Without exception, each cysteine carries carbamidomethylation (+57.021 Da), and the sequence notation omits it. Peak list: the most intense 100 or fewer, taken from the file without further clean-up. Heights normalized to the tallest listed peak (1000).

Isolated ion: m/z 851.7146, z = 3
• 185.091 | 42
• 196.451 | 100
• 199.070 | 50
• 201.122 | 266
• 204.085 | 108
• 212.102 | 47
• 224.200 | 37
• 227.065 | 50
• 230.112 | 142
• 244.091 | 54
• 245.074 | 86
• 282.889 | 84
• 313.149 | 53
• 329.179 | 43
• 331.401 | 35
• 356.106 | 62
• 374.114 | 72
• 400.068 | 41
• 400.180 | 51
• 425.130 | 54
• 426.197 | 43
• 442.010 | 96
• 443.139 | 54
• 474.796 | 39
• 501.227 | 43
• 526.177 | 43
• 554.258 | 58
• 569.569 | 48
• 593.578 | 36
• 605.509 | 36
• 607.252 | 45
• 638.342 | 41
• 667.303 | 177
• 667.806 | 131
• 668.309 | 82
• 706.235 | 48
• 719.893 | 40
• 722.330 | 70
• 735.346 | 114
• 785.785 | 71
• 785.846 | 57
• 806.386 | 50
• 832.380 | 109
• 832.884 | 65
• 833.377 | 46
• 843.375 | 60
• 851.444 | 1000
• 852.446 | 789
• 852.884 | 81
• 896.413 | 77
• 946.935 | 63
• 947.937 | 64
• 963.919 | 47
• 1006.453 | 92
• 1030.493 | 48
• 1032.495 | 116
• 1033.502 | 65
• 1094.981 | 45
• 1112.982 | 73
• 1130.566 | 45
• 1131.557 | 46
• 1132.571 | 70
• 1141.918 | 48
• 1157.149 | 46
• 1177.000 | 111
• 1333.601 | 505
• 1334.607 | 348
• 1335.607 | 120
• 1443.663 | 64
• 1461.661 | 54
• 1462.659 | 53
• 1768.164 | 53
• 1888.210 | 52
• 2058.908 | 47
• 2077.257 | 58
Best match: SIEDESTQTTQPETAEAKEDSEK
ID confidence: near certain, 99%
Modifications: none
Elemental formula: C102H165N27O49
Calculated monoisotopic mass: 2552.1249 Da
Intensity explained: 42%
Bonds covered: 11 of 22
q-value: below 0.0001
Source protein: Optineurin (OPTN, A0A671XLP5)
Position in protein: 235-257
Organism: Sparus aurata
Precursor neutral mass: 2552.122 Da
Assignments: 1333.601 is y(12)+ | 1334.607 is y(12)+ iso1 | 201.122 is b(2)+ | 667.303 is y(12)++ | 230.112 is internal TQ | 667.806 is y(12)++ iso1 | 1335.607 is y(12)+ iso2 | 735.346 is y(6)+ | 1177.000 is y(21)++ | 832.380 is y(15)++ | 1006.453 is y(9)+ | 245.074 is internal ED | 668.309 is y(12)++ iso2 | 896.413 is y(16)++ | 374.114 is internal EDE | 722.330 is y(13)-H2O++ | 832.884 is y(15)++ iso1 | 1443.663 is y(13)-H2O+ | 946.935 is y(17)++ | 356.106 is internal EDE-H2O | 554.258 is y(10)++ | 1461.661 is y(13)+ | 1462.659 is y(13)+ iso1 | 806.386 is y(7)+ | 227.065 is internal ED-H2O | 212.102 is internal TQ-H2O | 607.252 is y(5)+ | 329.179 is internal EAK

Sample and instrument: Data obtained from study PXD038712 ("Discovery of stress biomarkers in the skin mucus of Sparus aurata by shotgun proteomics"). Sample: Sparus aurata. The sample: material: skin mucus; treatment: hypoxia. The digest was prepared with trypsin. Note that the instrument was Q Exactive.